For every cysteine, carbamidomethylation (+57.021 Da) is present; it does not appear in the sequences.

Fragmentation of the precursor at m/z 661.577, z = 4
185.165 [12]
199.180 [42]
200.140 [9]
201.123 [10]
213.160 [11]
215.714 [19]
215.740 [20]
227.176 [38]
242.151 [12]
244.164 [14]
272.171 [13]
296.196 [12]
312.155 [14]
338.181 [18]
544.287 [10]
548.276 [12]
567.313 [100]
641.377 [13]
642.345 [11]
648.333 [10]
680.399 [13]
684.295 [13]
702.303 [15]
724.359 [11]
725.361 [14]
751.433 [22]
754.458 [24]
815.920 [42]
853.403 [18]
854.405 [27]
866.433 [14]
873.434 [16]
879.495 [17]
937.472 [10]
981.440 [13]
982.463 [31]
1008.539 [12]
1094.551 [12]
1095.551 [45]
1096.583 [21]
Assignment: YGPDPATPVDPTTAIHLCRGDVYK (possible, 60%)
Fragment assignments: y14(2+) (815.920), y14(3+) (544.287), y15(2+) (873.434), b7 (702.303), b7-H2O (684.295)
Likely interfering peptide: LSLEQALPPEPK, charge 2, m/z 661.37; its peaks: b2 (201.123), y2 (244.164), y5 (567.313), b6 (642.345), y6 (680.399), y7 (751.433), y8 (879.495), y9 (1008.539)

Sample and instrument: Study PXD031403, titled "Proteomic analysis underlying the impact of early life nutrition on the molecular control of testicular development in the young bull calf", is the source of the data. The sample was sourced from Bos taurus. Conditions of this sample: material: testes parenchyma. Digestion enzyme: trypsin. Spectra from Q Exactive, fragmentation method HCD.